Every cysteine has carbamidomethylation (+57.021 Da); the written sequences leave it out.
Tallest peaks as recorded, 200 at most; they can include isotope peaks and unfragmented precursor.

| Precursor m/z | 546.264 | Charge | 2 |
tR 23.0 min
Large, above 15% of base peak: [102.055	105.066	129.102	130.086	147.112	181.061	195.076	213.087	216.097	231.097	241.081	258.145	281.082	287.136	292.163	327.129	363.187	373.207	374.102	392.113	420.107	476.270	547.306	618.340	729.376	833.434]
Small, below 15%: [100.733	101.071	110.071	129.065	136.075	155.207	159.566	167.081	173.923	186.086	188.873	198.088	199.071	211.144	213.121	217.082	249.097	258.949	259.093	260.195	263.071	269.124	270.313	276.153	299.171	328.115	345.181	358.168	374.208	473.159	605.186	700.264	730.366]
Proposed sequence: EESQAALSEK, 0.99
PTMs: none; Monoisotopic mass: 1090.5142 Da; Matched intensity: 59%; Bond coverage: 6 of 9; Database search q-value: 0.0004; Protein: Uncharacterized protein (HMPREF9195_00429, A0AA87NTM1); Location: 451-460; Observed mass: 1090.513 Da; Residues the ladder does not order: S3-Q4
Fragment assignments: 101.071 -> imm Q; 102.055 -> a1+; 129.102 -> y1-H2O+; 130.086 -> y1-NH3+; 147.112 -> y1+; 198.088 -> internal SQ-H2O; 199.071 -> internal ES-H2O; 216.097 -> internal SQ; 217.082 -> internal ES; 231.097 -> a2+; 241.081 -> b2-H2O+; 258.145 -> y2-H2O+; 259.093 -> b2+; 269.124 -> internal SQA-H2O; 276.153 -> y2+; 287.136 -> internal SQA; 328.115 -> b3-H2O+; 345.181 -> y3-H2O+; 358.168 -> internal SQAA; 363.187 -> y3+; 476.270 -> y4+; 618.340 -> y6+; 729.376 -> y7-NH3+; 833.434 -> y8+

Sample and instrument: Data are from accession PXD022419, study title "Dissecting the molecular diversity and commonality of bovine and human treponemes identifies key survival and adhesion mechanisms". Conditions of this sample: material: cell pellet. Digestion: trypsin. Acquisition instrument: Q Exactive.